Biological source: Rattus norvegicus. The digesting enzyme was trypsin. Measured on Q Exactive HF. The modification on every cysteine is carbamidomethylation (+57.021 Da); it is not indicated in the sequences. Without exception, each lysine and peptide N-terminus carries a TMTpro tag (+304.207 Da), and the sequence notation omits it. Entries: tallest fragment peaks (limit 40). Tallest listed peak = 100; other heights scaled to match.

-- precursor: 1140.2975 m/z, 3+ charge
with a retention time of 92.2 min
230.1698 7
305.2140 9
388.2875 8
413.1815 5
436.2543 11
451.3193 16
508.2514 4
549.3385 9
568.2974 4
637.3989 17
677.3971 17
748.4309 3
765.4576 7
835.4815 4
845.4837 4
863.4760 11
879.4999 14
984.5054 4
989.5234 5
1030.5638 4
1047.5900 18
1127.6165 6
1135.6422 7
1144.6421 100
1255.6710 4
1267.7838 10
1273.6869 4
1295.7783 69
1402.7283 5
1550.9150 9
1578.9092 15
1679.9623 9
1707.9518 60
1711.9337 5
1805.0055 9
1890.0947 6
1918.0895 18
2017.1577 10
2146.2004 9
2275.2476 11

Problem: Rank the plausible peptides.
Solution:
* MLQWKPWEPLVEEPPANQWK - near certain, 99%

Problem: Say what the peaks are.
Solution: 1144.6421: y7 | 1295.7783: b5 | 1707.9518: b8 | 1918.0895: b10 | 1047.5900: y6 | 637.3989: y2 | 677.3971: b3 | 451.3193: y1 | 1578.9092: b7 | 879.4999: y4 | 436.2543: b1 | 863.4760: b4 | 2275.2476: b13 | 2017.1577: b11 | 1267.7838: a5 | 2146.2004: b12 | 1550.9150: a7 | 549.3385: b2 | 1679.9623: a8 | 1805.0055: b9 | 305.2140: tag ion | 765.4576: y3 | 1890.0947: a10 | 1127.6165: y7-NH3 | 1711.9337: y12 | 1402.7283: y9 | 413.1815: PWE internal | 835.4815: a4 | 1030.5638: y6-NH3 | 508.2514: PPANQ internal | 1273.6869: y8 | 568.2974: PLVEE internal | 1255.6710: y8-H2O | 845.4837: KPWE internal | 748.4309: y3-NH3

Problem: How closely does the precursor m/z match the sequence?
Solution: Using the theoretical m/z of 1140.2983, one obtains an error of -0.7 ppm.

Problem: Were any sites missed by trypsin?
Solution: No site was missed.

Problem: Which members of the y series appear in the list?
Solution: y1, y2, y3, y4, y6, y7, y8, y9 and y12.